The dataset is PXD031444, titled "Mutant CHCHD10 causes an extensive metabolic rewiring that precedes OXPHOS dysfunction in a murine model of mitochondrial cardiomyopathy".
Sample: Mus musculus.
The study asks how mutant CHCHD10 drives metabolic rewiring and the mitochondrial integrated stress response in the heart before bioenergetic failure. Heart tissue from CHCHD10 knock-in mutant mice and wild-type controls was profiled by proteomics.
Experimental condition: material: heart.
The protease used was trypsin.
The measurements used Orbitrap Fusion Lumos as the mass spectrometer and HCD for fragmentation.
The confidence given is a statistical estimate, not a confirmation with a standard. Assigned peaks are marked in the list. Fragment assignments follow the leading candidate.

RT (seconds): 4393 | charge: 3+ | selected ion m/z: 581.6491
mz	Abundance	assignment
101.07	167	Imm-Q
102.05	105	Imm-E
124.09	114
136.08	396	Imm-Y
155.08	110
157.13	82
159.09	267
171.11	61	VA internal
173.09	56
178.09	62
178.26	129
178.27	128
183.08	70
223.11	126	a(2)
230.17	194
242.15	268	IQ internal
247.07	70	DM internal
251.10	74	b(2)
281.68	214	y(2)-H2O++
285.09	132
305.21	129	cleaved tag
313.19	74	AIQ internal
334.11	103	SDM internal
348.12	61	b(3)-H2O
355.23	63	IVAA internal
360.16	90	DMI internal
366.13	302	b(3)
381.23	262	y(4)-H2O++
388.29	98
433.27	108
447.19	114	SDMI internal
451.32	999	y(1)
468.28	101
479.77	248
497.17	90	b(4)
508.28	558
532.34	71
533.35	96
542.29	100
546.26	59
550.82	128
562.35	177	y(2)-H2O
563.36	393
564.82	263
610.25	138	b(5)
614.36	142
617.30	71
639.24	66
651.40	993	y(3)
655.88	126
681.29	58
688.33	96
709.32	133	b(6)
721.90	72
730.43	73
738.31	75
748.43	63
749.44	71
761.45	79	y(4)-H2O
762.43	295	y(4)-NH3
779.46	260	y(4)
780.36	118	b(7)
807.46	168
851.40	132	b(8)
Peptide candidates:
* YSDMIVAAIQAEK[TMTpro] [0.99]
Modifications: a TMTpro tag on K13
Calculated monoisotopic mass: 1741.9245 Da
Precursor mass error: +0.5 ppm
Matched intensity: 57%
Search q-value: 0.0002
Neutral mass: 1741.925 Da